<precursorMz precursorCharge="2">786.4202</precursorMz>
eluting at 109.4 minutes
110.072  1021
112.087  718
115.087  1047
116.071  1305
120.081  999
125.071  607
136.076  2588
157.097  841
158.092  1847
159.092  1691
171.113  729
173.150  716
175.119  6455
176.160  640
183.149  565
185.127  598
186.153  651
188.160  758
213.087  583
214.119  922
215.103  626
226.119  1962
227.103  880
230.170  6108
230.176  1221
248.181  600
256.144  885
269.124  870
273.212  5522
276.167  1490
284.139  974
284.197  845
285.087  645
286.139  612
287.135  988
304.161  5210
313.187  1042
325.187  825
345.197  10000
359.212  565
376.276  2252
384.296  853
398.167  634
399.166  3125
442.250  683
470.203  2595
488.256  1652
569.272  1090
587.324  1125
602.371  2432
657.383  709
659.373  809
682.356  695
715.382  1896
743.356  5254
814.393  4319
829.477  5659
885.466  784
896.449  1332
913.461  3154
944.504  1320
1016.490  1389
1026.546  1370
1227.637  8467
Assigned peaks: y1 (175.119), y2 (304.161), y5 (659.373), y7 (829.477), y8 (944.504), y10 (1227.637), b1 (345.197), b2 (442.250), b4 (743.356), b5 (814.393), b6 (913.461), b7 (1026.546), y1-NH3 (158.092), y2-NH3 (287.135), a6 (885.466), int. AV (171.113), int. PW-CO (256.144), int. PW (284.139), int. AVL (284.197), int. DAV (286.139), int. PWD (399.166), int. PWDA (470.203), int. PWDAV (569.272), int. PWDAVL (682.356), immonium R-NH3 (112.087), immonium W (159.092), whole tag (230.170)
ID: [TMT6plex]-DPWDAVLLEER
Estimated confidence: firm
Modified residues: a TMT 6/10/11-plex tag on the N-terminus | Monoisotopic mass: 1570.8194 Da | Precursor error: +4.1 ppm | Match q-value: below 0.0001 | Source protein: Phosphatidylinositol 4-phosphate 3-kinase C2 domain-containing subunit alpha (PIK3C2A, O00443) | Protein positions: 302-312 | Organism: Homo sapiens | Stretches of unproven order: L8-E9

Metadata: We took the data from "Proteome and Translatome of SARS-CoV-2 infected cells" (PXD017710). Organism: Homo sapiens. The sample: run type: fraction series; material: cells; fraction: 2. Enzyme: trypsin. Setup: Q Exactive HF, HCD.